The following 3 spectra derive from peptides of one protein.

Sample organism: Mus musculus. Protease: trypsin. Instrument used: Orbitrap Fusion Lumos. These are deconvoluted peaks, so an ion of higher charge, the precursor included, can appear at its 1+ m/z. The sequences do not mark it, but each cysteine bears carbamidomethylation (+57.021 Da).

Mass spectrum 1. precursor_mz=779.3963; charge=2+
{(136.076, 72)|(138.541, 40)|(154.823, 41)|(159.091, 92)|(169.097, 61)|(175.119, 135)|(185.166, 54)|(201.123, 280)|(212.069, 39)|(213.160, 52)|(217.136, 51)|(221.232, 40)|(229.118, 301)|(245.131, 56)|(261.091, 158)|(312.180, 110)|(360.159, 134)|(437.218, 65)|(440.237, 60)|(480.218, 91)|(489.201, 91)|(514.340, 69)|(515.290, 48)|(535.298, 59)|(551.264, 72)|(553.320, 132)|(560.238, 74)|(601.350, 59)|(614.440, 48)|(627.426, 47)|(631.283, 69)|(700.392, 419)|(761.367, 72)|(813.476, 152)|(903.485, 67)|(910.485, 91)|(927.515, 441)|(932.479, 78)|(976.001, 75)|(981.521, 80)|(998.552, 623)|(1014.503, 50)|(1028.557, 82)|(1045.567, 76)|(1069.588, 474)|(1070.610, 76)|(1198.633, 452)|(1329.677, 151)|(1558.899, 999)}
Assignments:
* 175.12 = y1
* 201.12 = a2
* 217.14 = internal LM-CO
* 229.12 = b2
* 245.13 = internal LM
* 261.09 = internal ME
* 312.18 = y2
* 360.16 = b3
* 440.24 = y3
* 489.20 = b4
* 535.30 = y9²⁺
* 553.32 = y4
* 560.24 = b5
* 700.39 = y5
* 813.48 = y6
* 910.49 = y7-NH3
* 927.52 = y7
* 981.52 = y8-NH3
* 998.55 = y8
* 1069.59 = y9
* 1198.63 = y10
* 1329.68 = y11
Matches:
* DLMEAANIFLQHR (99%)

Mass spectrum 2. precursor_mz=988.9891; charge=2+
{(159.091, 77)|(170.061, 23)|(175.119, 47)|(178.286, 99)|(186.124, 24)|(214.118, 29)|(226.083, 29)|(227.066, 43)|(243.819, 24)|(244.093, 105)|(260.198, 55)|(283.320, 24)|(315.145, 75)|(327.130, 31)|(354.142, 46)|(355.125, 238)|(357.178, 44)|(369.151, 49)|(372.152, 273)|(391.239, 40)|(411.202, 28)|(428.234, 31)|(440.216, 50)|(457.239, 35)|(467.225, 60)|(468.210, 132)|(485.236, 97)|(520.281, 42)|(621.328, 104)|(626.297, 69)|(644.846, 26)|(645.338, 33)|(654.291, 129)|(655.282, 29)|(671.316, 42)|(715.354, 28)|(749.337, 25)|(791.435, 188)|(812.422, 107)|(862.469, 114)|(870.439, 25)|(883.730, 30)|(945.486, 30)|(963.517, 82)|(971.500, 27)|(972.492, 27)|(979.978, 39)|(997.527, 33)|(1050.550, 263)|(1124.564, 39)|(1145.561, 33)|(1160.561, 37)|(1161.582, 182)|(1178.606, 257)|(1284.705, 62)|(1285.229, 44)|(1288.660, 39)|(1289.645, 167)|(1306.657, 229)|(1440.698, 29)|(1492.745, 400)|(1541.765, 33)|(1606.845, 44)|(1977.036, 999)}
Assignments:
* 159.09 = immonium W
* 226.08 = b2-H2O
* 227.07 = b2-NH3
* 244.09 = b2
* 260.20 = y2
* 315.15 = internal WQ
* 354.14 = b3-H2O
* 355.13 = b3-NH3
* 357.18 = internal DQL
* 372.15 = b3
* 391.24 = y3
* 457.24 = a4
* 467.23 = b4-H2O
* 468.21 = b4-NH3
* 485.24 = b4
* 520.28 = y4
* 621.33 = y5
* 654.29 = b5-NH3
* 671.32 = b5
* 791.44 = y7
* 862.47 = y8
* 963.52 = y9
* 979.98 = precursor-H2O²⁺
* 1050.55 = y10
* 1161.58 = y11-NH3
* 1178.61 = y11
* 1288.66 = y12-H2O
* 1289.65 = y12-NH3
* 1306.66 = y12
* 1492.75 = y13
Matches:
* QDQLWQQSTAGLTEMLK (99%)

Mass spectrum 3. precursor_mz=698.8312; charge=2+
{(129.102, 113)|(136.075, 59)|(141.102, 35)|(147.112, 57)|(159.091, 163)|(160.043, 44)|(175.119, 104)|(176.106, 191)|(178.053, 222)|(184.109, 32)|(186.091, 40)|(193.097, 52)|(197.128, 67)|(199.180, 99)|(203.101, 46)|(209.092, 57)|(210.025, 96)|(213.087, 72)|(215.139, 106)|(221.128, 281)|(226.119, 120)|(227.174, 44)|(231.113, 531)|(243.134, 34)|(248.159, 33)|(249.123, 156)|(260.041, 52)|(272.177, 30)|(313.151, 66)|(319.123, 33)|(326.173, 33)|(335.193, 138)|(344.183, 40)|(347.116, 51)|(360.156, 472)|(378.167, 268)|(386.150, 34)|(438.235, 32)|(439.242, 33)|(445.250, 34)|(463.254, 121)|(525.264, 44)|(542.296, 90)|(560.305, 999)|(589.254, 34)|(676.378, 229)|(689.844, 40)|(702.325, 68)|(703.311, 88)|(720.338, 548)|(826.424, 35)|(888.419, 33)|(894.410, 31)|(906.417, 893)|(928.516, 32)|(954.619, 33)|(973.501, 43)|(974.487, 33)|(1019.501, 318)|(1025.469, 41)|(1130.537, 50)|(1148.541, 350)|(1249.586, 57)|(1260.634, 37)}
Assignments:
* 129.10 = y1-H2O
* 147.11 = y1
* 159.09 = immonium W
* 215.14 = internal EI-CO
* 221.13 = a2
* 226.12 = internal PQ
* 231.11 = b2-H2O
* 243.13 = internal EI
* 248.16 = y2
* 249.12 = b2
* 313.15 = internal PQS
* 319.12 = internal WC-CO
* 326.17 = internal TEI-H2O
* 335.19 = y3
* 344.18 = internal TEI
* 347.12 = internal WC
* 360.16 = b3-H2O
* 378.17 = b3
* 386.15 = internal CPQ
* 463.25 = y4
* 542.30 = y5-H2O
* 560.31 = y5
* 702.33 = y6-H2O
* 703.31 = y6-NH3
* 720.34 = y6
* 906.42 = y7
* 1019.50 = y8
* 1130.54 = y9-H2O
* 1148.54 = y9
* 1249.59 = y10
Matches:
* FTEIWCPQSTK (99%)

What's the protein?
Midasin (Mdn1, A2ANY6).